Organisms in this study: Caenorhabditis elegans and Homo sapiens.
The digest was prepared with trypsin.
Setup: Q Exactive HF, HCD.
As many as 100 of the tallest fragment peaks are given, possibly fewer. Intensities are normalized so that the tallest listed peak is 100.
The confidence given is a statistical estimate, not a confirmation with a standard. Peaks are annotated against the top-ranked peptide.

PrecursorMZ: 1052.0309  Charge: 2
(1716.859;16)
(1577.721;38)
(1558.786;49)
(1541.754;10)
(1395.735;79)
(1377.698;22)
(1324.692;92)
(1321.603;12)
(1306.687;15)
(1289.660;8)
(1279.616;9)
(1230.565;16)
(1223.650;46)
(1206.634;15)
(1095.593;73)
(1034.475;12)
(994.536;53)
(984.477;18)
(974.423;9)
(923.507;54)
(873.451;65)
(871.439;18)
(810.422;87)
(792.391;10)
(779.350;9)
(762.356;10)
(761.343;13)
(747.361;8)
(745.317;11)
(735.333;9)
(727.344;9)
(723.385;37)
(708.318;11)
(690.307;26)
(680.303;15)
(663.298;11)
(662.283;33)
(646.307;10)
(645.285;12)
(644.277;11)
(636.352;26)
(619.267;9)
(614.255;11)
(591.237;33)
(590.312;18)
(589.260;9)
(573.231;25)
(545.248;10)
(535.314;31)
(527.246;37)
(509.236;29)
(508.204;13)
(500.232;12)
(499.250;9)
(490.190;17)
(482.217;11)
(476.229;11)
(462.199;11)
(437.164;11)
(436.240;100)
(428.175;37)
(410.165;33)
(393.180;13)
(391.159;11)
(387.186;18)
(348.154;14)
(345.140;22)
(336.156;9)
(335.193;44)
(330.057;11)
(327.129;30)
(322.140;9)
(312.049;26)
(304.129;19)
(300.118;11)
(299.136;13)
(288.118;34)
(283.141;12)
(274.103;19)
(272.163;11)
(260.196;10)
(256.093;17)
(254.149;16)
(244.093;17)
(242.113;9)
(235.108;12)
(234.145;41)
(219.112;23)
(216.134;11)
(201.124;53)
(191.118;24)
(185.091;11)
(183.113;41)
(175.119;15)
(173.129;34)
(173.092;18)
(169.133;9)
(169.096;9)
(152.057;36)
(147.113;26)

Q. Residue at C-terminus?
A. The residue is lysine (K).

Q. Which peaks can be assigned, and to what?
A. 147.113 -> y1 +K | 234.145 -> y2 +S | 335.193 -> y3 +T | 436.240 -> y4 +T | 535.314 -> y5 +V | 636.352 -> y6 +T | 723.385 -> y7 +S | 810.422 -> y8 +S | 923.507 -> y9 +L | 994.536 -> y10 +A | 1095.593 -> y11 +T | 1223.650 -> y12 +Q | 1324.692 -> y13 +T | 1395.735 -> y14 +A | 1558.786 -> y15 +Y | 1716.859 -> y17 +GT | 201.124 -> b2 +VT | 272.163 -> b3 +A | 387.186 -> b4 +D | 545.248 -> b6 +GT | 708.318 -> b7 +Y | 779.350 -> b8 +A | 216.134 -> y2-H2O | 1206.634 -> y12-NH3 | 1306.687 -> y13-H2O | 1377.698 -> y14-H2O | 1541.754 -> y15-NH3 | 183.113 -> b2-H2O | 254.149 -> b3-H2O | 527.246 -> b6-H2O | 690.307 -> b7-H2O | 761.343 -> b8-H2O | 173.129 -> a2 | 173.092 -> internal TA | 235.108 -> internal YA | 244.093 -> internal ADG | 256.093 -> internal DGT-H2O | 274.103 -> internal DGT | 288.118 -> internal TAD | 304.129 -> internal GTY-H2O | 322.140 -> internal GTY | 336.156 -> internal TYA | 345.140 -> internal TADG | 437.164 -> internal DGTY

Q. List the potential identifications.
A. VTADGTYATQTALSSTVTTSK - near certain, 99%

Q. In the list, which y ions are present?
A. y1, y2, y3, y4, y5, y6, y7, y8, y9, y10, y11, y12, y13, y14, y15 and y17.

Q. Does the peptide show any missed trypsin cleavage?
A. No missed sites.

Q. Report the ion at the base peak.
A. m/z 436.240 is identified as y4, representing the last 4 residues (TTSK), charge 1+.